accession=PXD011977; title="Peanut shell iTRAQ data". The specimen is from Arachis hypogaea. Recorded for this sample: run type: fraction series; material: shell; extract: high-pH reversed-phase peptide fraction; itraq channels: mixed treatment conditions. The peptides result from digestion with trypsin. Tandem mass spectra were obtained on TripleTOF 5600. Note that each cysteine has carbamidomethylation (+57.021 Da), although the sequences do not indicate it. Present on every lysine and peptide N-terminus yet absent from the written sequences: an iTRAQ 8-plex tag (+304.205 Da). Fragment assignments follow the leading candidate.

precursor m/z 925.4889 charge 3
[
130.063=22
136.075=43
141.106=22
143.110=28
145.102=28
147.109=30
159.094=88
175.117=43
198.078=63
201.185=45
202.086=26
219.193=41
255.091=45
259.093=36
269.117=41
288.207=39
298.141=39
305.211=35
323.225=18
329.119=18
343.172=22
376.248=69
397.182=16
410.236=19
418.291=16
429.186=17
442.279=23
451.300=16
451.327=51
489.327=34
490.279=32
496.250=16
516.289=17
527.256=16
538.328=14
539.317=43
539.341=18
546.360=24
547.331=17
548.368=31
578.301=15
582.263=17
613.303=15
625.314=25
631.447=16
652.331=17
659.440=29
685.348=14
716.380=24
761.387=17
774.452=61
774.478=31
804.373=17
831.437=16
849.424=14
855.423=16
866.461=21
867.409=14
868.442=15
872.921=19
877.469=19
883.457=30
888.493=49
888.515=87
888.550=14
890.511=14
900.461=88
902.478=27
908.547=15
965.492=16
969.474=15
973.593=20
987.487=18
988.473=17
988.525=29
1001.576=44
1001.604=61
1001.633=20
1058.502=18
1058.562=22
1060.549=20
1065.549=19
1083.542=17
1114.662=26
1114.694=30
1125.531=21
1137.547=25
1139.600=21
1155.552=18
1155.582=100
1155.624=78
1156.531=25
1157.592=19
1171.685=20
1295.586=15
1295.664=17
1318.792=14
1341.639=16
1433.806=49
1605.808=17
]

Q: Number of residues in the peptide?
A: Residues: 23.

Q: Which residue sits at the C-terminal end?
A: The residue is arginine (R).

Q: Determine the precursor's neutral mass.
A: It is 2773.445 Da, since (m/z − 1.00728) × 3 gives that value.

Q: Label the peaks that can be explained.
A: 175.117 y(1), 288.207 y(2), 490.279 y(4), 716.380 y(6), 900.461 y(8), 987.487 y(9), 1155.582 y(11), 578.301 y(11)++, 1341.639 y(12), 1058.502 y(19)++, 376.248 b(1), 489.327 b(2), 546.360 b(3), 659.440 b(4), 774.478 b(5), 888.515 b(6), 1001.604 b(7), 1114.662 b(8), 1171.685 b(9), 1318.792 b(10), 1433.806 b(11), 969.474 y(9)-H2O, 631.447 a(4), 973.593 a(7), 298.141 int(PEA), 159.094 immonium W, 305.211 intact tag

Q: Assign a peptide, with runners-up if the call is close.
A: ALGIDNILGFDWPASPSPEAMIR (0.99)

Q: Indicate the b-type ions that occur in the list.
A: b1, b2, b3, b4, b5, b6, b7, b8, b9, b10 and b11.

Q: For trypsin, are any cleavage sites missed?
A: Count: 0.

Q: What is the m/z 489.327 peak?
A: The identity of the m/z 489.327 peak is b(2): the first 2 residues (AL), charge 1+.